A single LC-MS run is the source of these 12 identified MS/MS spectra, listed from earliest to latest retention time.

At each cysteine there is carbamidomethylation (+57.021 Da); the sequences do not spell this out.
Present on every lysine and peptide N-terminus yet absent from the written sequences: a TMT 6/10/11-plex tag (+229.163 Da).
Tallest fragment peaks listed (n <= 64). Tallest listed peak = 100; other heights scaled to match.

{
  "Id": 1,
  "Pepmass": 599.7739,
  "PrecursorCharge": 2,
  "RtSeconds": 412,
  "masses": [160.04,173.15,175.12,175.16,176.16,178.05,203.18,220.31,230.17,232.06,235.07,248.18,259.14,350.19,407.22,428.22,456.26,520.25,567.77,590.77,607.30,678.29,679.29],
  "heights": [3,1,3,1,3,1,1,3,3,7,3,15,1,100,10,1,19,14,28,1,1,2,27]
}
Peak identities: 175.12 [y1 +R], 520.25 [y4 +PM[Oxidation]T], 679.29 [b4], 259.14 [y2-NH3], 456.26 [y4-CH4SO], 567.77 [prec-CH4SO++], 590.77 [prec-H2O++], 230.17 [intact tag]
Top candidate: SSCDPM[Oxidation]TR
Confidence in the match: 0.90
Modifications: oxidation on M6
Elemental formula: C43[13C]4H80N13[15N]O18S2
Neutral mass: 1197.533 Da
Residues whose order the peaks leave open: S1-D4, P5-T7

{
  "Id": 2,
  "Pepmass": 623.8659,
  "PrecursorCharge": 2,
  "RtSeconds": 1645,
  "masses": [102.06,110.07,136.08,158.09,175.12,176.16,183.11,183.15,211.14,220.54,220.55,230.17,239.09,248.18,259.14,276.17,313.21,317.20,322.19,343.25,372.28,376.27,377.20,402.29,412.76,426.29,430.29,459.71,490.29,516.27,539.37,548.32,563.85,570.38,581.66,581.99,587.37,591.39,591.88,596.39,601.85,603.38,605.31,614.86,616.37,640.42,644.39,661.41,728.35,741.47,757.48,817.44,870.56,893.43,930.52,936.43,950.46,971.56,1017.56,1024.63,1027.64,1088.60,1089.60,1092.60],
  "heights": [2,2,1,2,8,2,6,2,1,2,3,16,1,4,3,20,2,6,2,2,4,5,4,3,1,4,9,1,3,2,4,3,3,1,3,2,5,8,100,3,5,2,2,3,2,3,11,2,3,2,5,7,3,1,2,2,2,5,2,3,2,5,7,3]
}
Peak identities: 175.12 [y1 +R], 276.17 [y2 +T], 817.44 [y7], 930.52 [y8 +L], 317.20 [b1 +S], 430.29 [b2 +L], 640.42 [b4 +PL], 741.47 [b5 +T], 971.56 [b7 +TE], 158.09 [y1-NH3], 259.14 [y2-NH3], 402.29 [a2], 614.86 [prec-H2O++], 102.06 [E immonium], 230.17 [intact tag]
Top candidate: SLPLTTETR
Confidence in the match: 0.99
Modifications: only the fixed ones
Elemental formula: C51[13C]4H96N13[15N]O18
Neutral mass: 1245.717 Da
Residues whose order the peaks leave open: P3-L4, T6-E7
Apparently also in the isolation window: M[Oxidation]IIGPGGK, 2+, precursor 623.88. Ions: 376.27 [y1], 490.29 [b2], 587.37 [y4], 644.39 [y5], 757.48 [y6], 870.56 [y7]

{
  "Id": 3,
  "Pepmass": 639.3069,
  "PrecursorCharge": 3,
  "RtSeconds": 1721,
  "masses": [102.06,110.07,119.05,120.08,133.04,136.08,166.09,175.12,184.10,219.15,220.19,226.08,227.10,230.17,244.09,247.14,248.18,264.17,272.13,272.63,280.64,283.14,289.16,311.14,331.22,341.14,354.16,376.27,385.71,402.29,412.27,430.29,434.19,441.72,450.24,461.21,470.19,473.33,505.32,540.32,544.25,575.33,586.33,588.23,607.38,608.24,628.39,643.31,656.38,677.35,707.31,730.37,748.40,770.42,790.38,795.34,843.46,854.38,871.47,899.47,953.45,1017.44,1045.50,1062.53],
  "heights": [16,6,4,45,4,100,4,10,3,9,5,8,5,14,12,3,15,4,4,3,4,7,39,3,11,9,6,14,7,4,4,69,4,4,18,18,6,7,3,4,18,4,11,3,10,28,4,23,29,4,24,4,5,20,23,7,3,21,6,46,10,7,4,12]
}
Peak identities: 175.12 [y1 +R], 289.16 [y2 +N], 461.21 [y4 +GD], 608.24 [y5 +M[Oxidation]], 707.31 [y6 +V], 354.16 [y6++], 854.38 [y7 +F], 1017.44 [y8 +Y], 331.22 [b1 +T], 430.29 [b2 +V], 656.38 [b4 +PE], 770.42 [b5 +N], 899.47 [b6 +E], 1062.53 [b7 +Y], 272.13 [y2-NH3], 544.25 [y5-CH4SO], 643.31 [y6-CH4SO], 790.38 [y7-CH4SO], 953.45 [y8-CH4SO], 412.27 [b2-H2O], 1045.50 [b7-NH3], 402.29 [a2], 628.39 [a4], 871.47 [a6], 219.15 [internal FV-CO], 226.08 [internal EN-H2O], 227.10 [internal PE], 244.09 [internal EN], 247.14 [internal FV], 283.14 [internal YF-CO], 311.14 [internal YF], 341.14 [internal PEN], 470.19 [internal PENE], 102.06 [E immonium], 120.08 [F immonium], 136.08 [Y immonium], 230.17 [intact tag]
Top candidate: TVPENEYFVM[Oxidation]GDNR
Confidence in the match: 0.99
Modifications: oxidation on M10
Elemental formula: C80[13C]4H127N20[15N]O28S
Neutral mass: 1914.899 Da
Residues whose order the peaks leave open: P3-E4, G11-D12

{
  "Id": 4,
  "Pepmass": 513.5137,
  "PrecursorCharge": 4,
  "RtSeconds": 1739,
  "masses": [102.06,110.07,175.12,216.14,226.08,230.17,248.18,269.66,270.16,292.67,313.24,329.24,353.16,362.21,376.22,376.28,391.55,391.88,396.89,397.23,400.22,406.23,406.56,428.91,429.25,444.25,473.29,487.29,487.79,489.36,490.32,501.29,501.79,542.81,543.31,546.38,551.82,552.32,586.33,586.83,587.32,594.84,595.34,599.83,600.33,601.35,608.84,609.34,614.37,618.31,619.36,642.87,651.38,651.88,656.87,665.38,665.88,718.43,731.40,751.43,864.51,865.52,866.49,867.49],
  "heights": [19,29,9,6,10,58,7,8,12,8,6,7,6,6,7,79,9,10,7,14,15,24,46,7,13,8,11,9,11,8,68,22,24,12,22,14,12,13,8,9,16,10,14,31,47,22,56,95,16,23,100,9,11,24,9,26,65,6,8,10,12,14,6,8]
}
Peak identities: 376.28 [y1 +K], 489.36 [y2 +L], 546.38 [y3 +G], 618.31 [b4], 731.40 [b5 +I], 102.06 [E immonium], 230.17 [intact tag]
Top candidate: AMEGIENCQNEGLK
Confidence in the match: 0.90
Modifications: only the fixed ones
Elemental formula: C79[13C]8H145N21[15N]2O29S2
Neutral mass: 2050.026 Da
Residues whose order the peaks leave open: A1-G4, E6-E11
Apparently also in the isolation window: VLGDHLHTNLVENK, 4+, precursor 512.55. Ions: 490.32 [y2], 614.37 [b4], 619.36 [y3], 718.43 [y4], 751.43 [b5], 864.51 [b6]

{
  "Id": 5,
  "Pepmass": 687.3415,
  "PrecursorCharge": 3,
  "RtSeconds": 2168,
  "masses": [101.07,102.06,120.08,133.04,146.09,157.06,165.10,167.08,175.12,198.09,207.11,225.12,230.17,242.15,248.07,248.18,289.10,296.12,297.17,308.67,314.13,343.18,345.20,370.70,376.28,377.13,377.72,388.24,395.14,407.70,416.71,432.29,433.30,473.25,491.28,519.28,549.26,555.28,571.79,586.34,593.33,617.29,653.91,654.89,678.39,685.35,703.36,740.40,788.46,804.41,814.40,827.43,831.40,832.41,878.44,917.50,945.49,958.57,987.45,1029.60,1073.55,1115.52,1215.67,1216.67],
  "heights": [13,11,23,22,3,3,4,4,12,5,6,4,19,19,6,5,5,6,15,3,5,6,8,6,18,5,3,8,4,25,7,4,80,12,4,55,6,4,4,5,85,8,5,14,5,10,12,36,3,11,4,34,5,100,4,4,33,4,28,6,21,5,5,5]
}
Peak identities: 376.28 [y1 +K], 433.30 [y2 +G], 593.33 [y3 +C], 297.17 [y3++], 740.40 [y4 +F], 370.70 [y4++], 827.43 [y5 +S], 987.45 [y6 +C], 1115.52 [y7 +Q], 388.24 [b2 +GT], 519.28 [b3 +M], 703.36 [b5 +PS], 832.41 [b6 +E], 945.49 [b7 +L], 1073.55 [b8 +Q], 549.26 [y7-H2O++], 685.35 [b5-H2O], 814.40 [b6-H2O], 491.28 [a3], 804.41 [a6], 917.50 [a7], 242.15 [internal LQ], 248.07 [internal CS], 289.10 [internal QC], 296.12 [internal PSE-H2O], 314.13 [internal PSE], 377.13 [internal CSF-H2O], 395.14 [internal CSF], 555.28 [internal PSELQ], 101.07 [Q immonium], 102.06 [E immonium], 120.08 [F immonium], 133.04 [C(cam) immonium], 230.17 [intact tag]
Top candidate: GTMPSELQCSFCGK
Confidence in the match: 0.99
Modifications: only the fixed ones
Elemental formula: C81[13C]8H144N20[15N]2O27S3
Neutral mass: 2059.003 Da
Residues whose order the peaks leave open: G1-T2, P4-S5
Apparently also in the isolation window: DAGISVSQLVR, 2+, precursor 687.40. Ions: 175.12 [y1], 586.34 [b4], 788.46 [y7], 958.57 [y9], 1029.60 [y10]

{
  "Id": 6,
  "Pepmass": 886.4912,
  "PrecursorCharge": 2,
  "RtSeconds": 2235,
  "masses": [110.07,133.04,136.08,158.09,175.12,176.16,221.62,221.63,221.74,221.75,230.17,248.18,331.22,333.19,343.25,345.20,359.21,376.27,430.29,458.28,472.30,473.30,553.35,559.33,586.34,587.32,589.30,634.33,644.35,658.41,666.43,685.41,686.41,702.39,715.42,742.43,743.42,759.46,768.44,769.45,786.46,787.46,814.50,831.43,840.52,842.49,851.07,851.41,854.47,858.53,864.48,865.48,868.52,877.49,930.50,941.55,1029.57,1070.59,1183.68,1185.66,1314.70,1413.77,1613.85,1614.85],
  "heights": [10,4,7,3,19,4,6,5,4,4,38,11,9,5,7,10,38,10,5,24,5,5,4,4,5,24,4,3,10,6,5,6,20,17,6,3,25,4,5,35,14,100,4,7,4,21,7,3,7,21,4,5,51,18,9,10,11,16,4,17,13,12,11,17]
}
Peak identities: 175.12 [y1 +R], 333.19 [y3 +GT], 589.30 [y5 +QQ], 702.39 [y6 +I], 831.43 [y7 +E], 930.50 [y8 +V], 1029.57 [y9 +V], 1185.66 [y11 +GV], 1314.70 [y12 +E], 1413.77 [y13 +V], 359.21 [b1 +E], 458.28 [b2 +V], 587.32 [b3 +E], 644.35 [b4 +G], 743.42 [b5 +V], 842.49 [b6 +V], 941.55 [b7 +V], 1070.59 [b8 +E], 1183.68 [b9 +I], 158.09 [y1-NH3], 331.22 [a1], 430.29 [a2], 559.33 [a3], 715.42 [a5], 877.49 [prec-H2O++], 230.17 [intact tag]
Top candidate: EVEGVVVEIQQGTR
Confidence in the match: 0.99
Modifications: only the fixed ones
Elemental formula: C73[13C]4H131N20[15N]O26
Neutral mass: 1770.968 Da
Residues whose order the peaks leave open: G12-T13

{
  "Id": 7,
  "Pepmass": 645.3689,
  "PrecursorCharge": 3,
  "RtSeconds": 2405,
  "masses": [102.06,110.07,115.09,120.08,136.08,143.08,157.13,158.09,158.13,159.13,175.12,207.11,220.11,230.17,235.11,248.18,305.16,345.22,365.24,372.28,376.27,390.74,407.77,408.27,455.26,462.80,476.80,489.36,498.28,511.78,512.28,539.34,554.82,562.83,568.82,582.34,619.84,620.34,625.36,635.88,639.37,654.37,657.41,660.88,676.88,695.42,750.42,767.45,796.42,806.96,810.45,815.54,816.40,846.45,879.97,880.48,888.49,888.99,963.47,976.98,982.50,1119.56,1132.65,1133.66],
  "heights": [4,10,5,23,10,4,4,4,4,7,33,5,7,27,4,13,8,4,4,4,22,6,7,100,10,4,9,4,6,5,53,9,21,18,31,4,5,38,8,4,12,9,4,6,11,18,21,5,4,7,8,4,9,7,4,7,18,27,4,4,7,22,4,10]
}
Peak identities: 175.12 [y1 +R], 582.34 [y4 +FIF], 695.42 [y5 +I], 810.45 [y6 +D], 982.50 [y8 +GD], 1119.56 [y9 +H], 796.42 [y11++ +KD], 815.54 [b3 +LKD], 408.27 [b3++], 476.80 [b4++ +H], 562.83 [b6++ +GD], 620.34 [b7++ +D], 676.88 [b8++ +I], 750.42 [b9++ +F], 806.96 [b10++ +I], 158.09 [y1-NH3], 305.16 [y2-NH3], 639.37 [prec-H2O+++], 110.07 [H immonium], 120.08 [F immonium], 230.17 [intact tag]
Top candidate: LKDHGDDIFIFR
Confidence in the match: 0.99
Modifications: only the fixed ones
Elemental formula: C84[13C]8H142N20[15N]2O23
Neutral mass: 1933.085 Da
Residues whose order the peaks leave open: K2-D3, G5-D6

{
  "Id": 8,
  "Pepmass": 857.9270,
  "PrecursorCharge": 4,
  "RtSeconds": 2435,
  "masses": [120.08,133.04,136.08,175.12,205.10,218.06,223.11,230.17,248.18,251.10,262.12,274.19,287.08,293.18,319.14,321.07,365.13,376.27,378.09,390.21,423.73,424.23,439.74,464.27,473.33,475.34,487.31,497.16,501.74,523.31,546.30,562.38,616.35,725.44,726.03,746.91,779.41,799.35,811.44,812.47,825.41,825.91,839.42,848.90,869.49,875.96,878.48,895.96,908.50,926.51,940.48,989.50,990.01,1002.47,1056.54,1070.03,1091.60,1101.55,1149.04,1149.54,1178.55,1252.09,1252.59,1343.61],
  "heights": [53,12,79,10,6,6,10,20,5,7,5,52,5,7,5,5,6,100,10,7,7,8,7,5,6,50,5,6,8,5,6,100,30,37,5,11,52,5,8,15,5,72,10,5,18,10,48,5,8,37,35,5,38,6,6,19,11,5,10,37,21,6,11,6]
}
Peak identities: 376.27 [y1 +K], 475.34 [y2 +V], 562.38 [y3 +S], 725.44 [y4 +Y], 812.47 [y5 +S], 869.49 [y6 +G], 926.51 [y7 +G], 487.31 [b3 +SGL], 616.35 [b4 +E], 779.41 [b5 +Y], 878.48 [b6 +V], 746.91 [b9++ +PCK], 811.44 [b10++ +E], 875.96 [b11++ +E], 940.48 [b12++ +E], 990.01 [b13++ +V], 1070.03 [b14++ +C], 1178.55 [b16++ +CG], 1252.09 [b17++ +F], 908.50 [y7-H2O], 1343.61 [b20-H2O++], 205.10 [internal GF], 218.06 [internal CG], 223.11 [internal SY-CO], 251.10 [internal SY], 262.12 [internal GFG], 319.14 [internal GFGG], 321.07 [internal CC], 365.13 [internal CGF], 378.09 [internal CCG], 1002.47 [internal PCKEEE], 120.08 [F immonium], 133.04 [C(cam) immonium], 136.08 [Y immonium], 230.17 [intact tag], 1252.59 [b17++ iso1]
Top candidate: SGLEYVPCKEEEVCCGFGGSYSVK
Confidence in the match: 0.99
Modifications: only the fixed ones
Elemental formula: C141[13C]12H237N32[15N]3O47S3
Neutral mass: 3427.679 Da
Residues whose order the peaks leave open: S1-L3, P7-K9, C15-G16

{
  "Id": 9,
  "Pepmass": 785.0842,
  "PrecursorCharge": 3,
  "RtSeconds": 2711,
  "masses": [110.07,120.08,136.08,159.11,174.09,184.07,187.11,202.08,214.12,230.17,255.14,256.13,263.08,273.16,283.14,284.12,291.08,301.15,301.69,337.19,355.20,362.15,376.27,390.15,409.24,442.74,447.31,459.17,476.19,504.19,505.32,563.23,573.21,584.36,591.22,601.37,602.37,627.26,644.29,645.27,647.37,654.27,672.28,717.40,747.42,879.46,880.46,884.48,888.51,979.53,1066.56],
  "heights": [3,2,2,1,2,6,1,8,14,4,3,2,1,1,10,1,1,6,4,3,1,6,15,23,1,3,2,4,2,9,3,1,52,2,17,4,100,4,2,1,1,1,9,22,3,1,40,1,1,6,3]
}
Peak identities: 376.27 [y1 +K], 447.31 [y2 +A], 747.42 [y5 +GQD], 884.48 [y6 +H], 442.74 [y6++], 647.37 [b4], 888.51 [b7 +IGA], 337.19 [y4-NH3++], 110.07 [H immonium], 120.08 [F immonium], 230.17 [intact tag]
Top candidate: AAFQIGAFEFSAHGQDAK
Confidence in the match: 0.90
Modifications: only the fixed ones
Elemental formula: C102[13C]8H163N25[15N]2O30
Neutral mass: 2352.231 Da
Residues whose order the peaks leave open: A1-Q4, I5-A7, F8-A12, G14-D16

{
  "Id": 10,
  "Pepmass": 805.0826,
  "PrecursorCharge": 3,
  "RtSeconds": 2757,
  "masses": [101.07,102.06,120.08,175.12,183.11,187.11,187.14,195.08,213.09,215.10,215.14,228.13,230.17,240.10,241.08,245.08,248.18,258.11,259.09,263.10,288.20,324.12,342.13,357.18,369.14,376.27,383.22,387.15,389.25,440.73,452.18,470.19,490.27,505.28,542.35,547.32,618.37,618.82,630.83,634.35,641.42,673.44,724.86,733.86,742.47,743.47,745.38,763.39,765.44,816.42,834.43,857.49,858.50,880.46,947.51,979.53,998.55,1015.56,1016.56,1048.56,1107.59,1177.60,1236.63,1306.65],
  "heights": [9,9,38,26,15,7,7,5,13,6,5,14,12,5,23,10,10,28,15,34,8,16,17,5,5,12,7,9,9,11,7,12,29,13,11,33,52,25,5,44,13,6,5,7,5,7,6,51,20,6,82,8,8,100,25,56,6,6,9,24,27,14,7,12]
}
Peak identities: 175.12 [y1 +R], 288.20 [y2 +L], 389.25 [y3 +T], 547.32 [y5 +GT], 634.35 [y6 +S], 763.39 [y7 +E], 834.43 [y8 +A], 947.51 [y9 +L], 1048.56 [y10 +T], 1177.60 [y11 +E], 1306.65 [y12 +E], 505.28 [b3 +STS], 618.37 [b4 +I], 765.44 [b5 +F], 880.46 [b6 +D], 979.53 [b7 +V], 1107.59 [b8 +Q], 1236.63 [b9 +E], 745.38 [y7-H2O], 816.42 [y8-H2O], 187.11 [internal DV-CO], 187.14 [internal TL-CO], 215.10 [internal DV], 215.14 [internal TL], 228.13 [internal VQ], 240.10 [internal QE-H2O], 241.08 [internal EE-H2O], 258.11 [internal QE], 259.09 [internal EE], 263.10 [internal FD], 357.18 [internal VQE], 369.14 [internal QEE-H2O], 387.15 [internal QEE], 101.07 [Q immonium], 102.06 [E immonium], 120.08 [F immonium], 230.17 [intact tag]
Top candidate: STSIFDVQEETLAESGTTLR
Confidence in the match: 0.99
Modifications: only the fixed ones
Elemental formula: C100[13C]4H170N25[15N]O39
Neutral mass: 2412.226 Da
Residues whose order the peaks leave open: S1-S3, G16-T17

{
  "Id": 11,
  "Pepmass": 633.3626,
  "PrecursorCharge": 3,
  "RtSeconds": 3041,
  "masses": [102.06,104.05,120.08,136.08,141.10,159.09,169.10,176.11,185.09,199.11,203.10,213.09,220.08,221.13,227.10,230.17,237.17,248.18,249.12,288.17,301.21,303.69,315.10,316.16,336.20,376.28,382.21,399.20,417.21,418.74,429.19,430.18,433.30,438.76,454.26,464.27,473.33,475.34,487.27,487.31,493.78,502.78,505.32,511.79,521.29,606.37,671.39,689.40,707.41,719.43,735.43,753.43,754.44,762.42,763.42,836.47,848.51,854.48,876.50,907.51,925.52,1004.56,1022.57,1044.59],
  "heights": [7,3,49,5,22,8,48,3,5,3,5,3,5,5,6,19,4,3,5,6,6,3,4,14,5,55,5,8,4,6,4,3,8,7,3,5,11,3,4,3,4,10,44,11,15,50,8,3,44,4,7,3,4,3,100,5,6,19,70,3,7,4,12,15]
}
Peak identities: 376.28 [y1 +K], 505.32 [y2 +E], 606.37 [y3 +T], 303.69 [y3++], 707.41 [y4 +T], 854.48 [y5 +F], 925.52 [y6 +A], 1022.57 [y7 +P], 511.79 [y7++], 301.21 [b1 +A], 464.27 [b2 +Y], 521.29 [b3 +G], 763.42 [b5 +LE], 876.50 [b6 +L], 1044.59 [b8 +PA], 487.31 [y2-H2O], 689.40 [y4-H2O], 836.47 [y5-H2O], 418.74 [y5-H2O++], 907.51 [y6-H2O], 454.26 [y6-H2O++], 1004.56 [y7-H2O], 502.78 [y7-H2O++], 735.43 [a5], 848.51 [a6], 141.10 [internal PA-CO], 169.10 [internal PA], 185.09 [internal TT-H2O], 203.10 [internal TT], 221.13 [internal FT-CO], 249.12 [internal FT], 316.16 [internal PAF], 417.21 [internal PAFT], 102.06 [E immonium], 120.08 [F immonium], 136.08 [Y immonium], 230.17 [intact tag]
Top candidate: AYGLELPAFTTEK
Confidence in the match: 0.99
Modifications: only the fixed ones
Elemental formula: C83[13C]8H142N16[15N]2O25
Neutral mass: 1897.066 Da
Residues whose order the peaks leave open: L4-E5

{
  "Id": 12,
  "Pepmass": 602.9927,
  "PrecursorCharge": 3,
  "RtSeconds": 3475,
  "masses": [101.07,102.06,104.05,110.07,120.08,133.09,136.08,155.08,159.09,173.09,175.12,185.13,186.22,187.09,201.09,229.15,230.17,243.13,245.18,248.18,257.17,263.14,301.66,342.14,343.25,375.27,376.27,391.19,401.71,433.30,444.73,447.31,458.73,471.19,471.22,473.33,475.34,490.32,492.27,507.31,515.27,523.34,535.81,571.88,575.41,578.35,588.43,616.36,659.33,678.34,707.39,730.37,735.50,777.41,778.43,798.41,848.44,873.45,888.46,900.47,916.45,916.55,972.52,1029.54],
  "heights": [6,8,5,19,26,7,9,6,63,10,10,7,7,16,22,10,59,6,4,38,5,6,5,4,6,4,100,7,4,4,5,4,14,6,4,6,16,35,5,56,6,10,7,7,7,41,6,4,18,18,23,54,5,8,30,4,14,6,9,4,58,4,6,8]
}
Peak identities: 376.27 [y1 +K], 507.31 [y2 +M], 578.35 [y3 +A], 707.39 [y4 +E], 778.43 [y5 +A], 659.33 [b3 +QWD], 730.37 [b4 +A], 916.45 [b5 +W], 888.46 [a5], 173.09 [internal AE-CO], 185.13 [internal IA], 201.09 [internal AE], 101.07 [Q immonium], 102.06 [E immonium], 104.05 [M immonium], 159.09 [W immonium], 230.17 [intact tag]
Top candidate: QWDAWIAEAMK
Confidence in the match: 0.99
Modifications: only the fixed ones
Elemental formula: C78[13C]8H129N17[15N]2O21S
Neutral mass: 1805.956 Da
Residues whose order the peaks leave open: Q1-D3

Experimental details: The sample under study is from Oceanidesulfovibrio marinus. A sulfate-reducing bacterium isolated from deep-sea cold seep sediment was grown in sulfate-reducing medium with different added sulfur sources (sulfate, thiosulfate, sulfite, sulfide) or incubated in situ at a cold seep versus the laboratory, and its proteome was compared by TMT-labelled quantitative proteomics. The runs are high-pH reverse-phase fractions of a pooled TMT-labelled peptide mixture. Sample details: run type: fraction series; strain: CS1; material: cells. The digesting enzyme was trypsin. These are HCD spectra acquired on Q Exactive Plus.